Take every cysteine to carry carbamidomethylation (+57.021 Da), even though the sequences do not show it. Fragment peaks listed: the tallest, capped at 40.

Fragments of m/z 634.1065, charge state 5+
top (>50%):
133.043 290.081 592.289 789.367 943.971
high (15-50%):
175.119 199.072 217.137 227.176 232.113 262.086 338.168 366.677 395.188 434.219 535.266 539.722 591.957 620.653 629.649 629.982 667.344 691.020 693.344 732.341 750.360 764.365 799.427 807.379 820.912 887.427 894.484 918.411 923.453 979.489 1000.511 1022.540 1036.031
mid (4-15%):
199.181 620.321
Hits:
1) CEYSAHKEGVLKEEILLACEGGTGTCVR (prob. 90%)
PTMs: only the fixed ones; Chemical formula: C132H216N38O46S3; Error: +2.1 ppm; Matched intensity: 77%; Bond coverage: 11 of 27; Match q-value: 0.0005; Protein: Adipose-secreted signaling protein (ADISSP, Q9GZN8); Order not fixed by the main ion series: C1-E2, Y3-I15, C19-E20, G22-T23, C26-V27
Peak annotations: 175.119: y(1), 434.219: y(3), 535.266: y(4), 592.289: y(5), 750.360: y(7), 807.379: y(8), 290.081: b(2), 887.427: b(15)^2, 591.957: b(15)^3, 943.971: b(16)^2, 629.649: b(16)^3, 1000.511: b(17)^2, 667.344: b(17)^3, 1036.031: b(18)^2, 691.020: b(18)^3, 338.168: y(6)-H2O^2, 732.341: y(7)-H2O, 366.677: y(7)-H2O^2, 789.367: y(8)-H2O, 395.188: y(8)-H2O^2, 918.411: y(9)-H2O, 539.722: y(10)-H2O^2, 133.043: a(1), 262.086: a(2), 199.181: internal IL-CO, 227.176: internal IL, 629.982: b(16)^3+i

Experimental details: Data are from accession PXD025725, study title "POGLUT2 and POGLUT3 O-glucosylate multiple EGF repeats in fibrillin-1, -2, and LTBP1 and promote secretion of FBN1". This sample is of Homo sapiens origin. Sample conditions: strain: HEK293T; material: recombinant protein purified from conditioned medium; genotype: POGLUT2 and POGLUT3 double knockout; protein: FBN1 N-terminal fragment. The digesting enzyme was trypsin. Which instrument and fragmentation? Q Exactive and HCD.